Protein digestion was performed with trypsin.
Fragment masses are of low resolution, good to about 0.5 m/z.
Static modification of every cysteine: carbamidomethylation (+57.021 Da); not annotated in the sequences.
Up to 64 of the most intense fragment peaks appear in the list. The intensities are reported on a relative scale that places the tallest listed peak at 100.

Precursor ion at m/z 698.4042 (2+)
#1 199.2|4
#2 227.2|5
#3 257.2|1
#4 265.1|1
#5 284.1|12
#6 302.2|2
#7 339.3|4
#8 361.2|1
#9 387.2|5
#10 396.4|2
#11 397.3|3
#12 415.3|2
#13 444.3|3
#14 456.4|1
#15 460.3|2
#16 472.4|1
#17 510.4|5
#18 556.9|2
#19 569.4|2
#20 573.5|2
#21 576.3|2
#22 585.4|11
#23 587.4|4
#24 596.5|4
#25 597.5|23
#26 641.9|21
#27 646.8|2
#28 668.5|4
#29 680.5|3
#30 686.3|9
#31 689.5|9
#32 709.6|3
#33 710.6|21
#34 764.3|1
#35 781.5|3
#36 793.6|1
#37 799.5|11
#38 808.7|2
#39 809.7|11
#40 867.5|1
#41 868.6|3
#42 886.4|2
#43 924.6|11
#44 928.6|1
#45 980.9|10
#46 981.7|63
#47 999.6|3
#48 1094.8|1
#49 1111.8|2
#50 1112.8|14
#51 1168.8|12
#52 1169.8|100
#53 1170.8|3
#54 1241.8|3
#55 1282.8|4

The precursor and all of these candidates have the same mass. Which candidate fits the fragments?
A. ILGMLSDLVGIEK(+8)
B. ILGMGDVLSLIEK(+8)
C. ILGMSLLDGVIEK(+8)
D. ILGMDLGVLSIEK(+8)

B, which is ILGMGDVLSLIEK(+8). Tally of matched b and y ions: 15 for A, 23 for B, 15 for C and 15 for D.

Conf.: 99%
Marked peaks: 199.2 [a2]; 227.2 [b2]; 284.1 [y2 or b3]; 387.2 [a4]; 444.3 [a5]; 510.4 [y4]; 556.9 [y10^2+]; 585.4 [y11^2+]; 587.4 [b6]; 597.5 [y5]; 641.9 [y12^2+]; 668.5 [b7-H2O]; 686.3 [b7]; 689.5 [prec-H2O^2+]; 710.6 [y6]; 781.5 [b8-H2O]; 799.5 [b8]; 809.7 [y7]; 868.6 [b9-H2O]; 886.4 [b9]; 924.6 [y8]; 981.7 [y9]; 999.6 [b10]; 1112.8 [y10 or b11]; 1169.8 [y11]; 1170.8 [y11 isotope]; 1241.8 [b12]; 1282.8 [y12]